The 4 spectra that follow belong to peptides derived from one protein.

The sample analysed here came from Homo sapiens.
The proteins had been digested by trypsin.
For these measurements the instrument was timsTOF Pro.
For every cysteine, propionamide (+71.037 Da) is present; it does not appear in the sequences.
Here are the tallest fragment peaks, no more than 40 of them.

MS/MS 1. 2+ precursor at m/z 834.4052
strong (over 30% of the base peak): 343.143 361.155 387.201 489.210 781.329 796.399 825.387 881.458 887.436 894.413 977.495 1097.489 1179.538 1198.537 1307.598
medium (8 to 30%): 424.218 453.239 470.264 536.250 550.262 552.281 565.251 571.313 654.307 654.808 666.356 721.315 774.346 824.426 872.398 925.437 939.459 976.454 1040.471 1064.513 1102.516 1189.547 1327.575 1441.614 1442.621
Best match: LLNETGDEPFQYKN
ID confidence: 0.99
Could also be: -
Assigned peaks:
ion	m/z
y3	424.218
b4-NH3	453.239
b4	470.264
int. PFQY	536.250
y4	552.281
b5	571.313
y12^2	721.315
y6	796.399
prec-H2O^2	825.387
b8	872.398
y7	925.437
y8	1040.471
y9	1097.489
y10	1198.537
y11	1327.575
y12	1441.614
y12 iso1	1442.621

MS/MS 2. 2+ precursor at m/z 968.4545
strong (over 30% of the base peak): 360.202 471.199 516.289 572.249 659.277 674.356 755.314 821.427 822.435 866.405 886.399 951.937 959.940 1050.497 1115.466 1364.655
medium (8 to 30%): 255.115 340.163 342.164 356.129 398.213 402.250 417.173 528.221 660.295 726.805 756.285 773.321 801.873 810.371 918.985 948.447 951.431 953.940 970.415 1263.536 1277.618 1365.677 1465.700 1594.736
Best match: GFHETSNINDFSAGVANR
ID confidence: 0.99
Could also be: -
Assigned peaks:
ion	m/z
y3	360.202
b4	471.199
y5	516.289
b5	572.249
b6	659.277
y7	674.356
b7-H2O	755.314
b7	773.321
y8	821.427
y16^2	866.405
b8	886.399
prec-NH3^2	959.940
y10	1050.497
b10	1115.466
y12	1277.618
y13	1364.655
y14	1465.700
y15	1594.736

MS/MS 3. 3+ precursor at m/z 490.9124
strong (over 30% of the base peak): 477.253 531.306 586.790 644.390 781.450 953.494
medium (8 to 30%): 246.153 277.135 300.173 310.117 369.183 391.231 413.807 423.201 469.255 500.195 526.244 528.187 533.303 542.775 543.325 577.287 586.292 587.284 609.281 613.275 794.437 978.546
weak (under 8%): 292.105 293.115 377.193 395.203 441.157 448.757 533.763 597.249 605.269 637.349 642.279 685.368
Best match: EGISMGDHLWVAR
ID confidence: 0.99
Could also be: -
Assigned peaks:
ion	m/z
y2	246.153
int. LW	300.173
int. GDH	310.117
b4-H2O	369.183
y6^2	391.231
int. GDHL	423.201
int. MGDH	441.157
y8^2	477.253
y4	531.306
y9-H2O^2	533.763
y9^2	542.775
y10-H2O^2	577.287
y10^2	586.292
y10^2 iso1	586.790
y5	644.390
y6	781.450
y8	953.494

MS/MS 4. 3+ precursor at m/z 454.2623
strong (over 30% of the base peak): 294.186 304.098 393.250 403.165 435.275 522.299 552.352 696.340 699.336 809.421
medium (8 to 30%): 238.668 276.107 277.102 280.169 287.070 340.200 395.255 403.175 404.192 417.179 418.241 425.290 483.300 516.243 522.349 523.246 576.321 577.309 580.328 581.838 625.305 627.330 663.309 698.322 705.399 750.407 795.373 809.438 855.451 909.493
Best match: PNKLVLCEVFK
ID confidence: 0.99
Could also be: -
Assigned peaks:
ion	m/z
y2	294.186
b3	340.200
y3	393.250
int. CEV	403.165
int. LCE	417.179
b4-H2O	435.275
y4	522.299
b5	552.352
y5	696.340
y6	809.421

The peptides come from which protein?
Glutamine synthetase (GLUL, P15104).

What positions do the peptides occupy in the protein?
PNKLVLCEVFK (93-103), EGISMGDHLWVAR (210-222), GFHETSNINDFSAGVANR (302-319), LLNETGDEPFQYKN (360-373).

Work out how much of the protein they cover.
Coverage: 56 of 373 residues, 15%.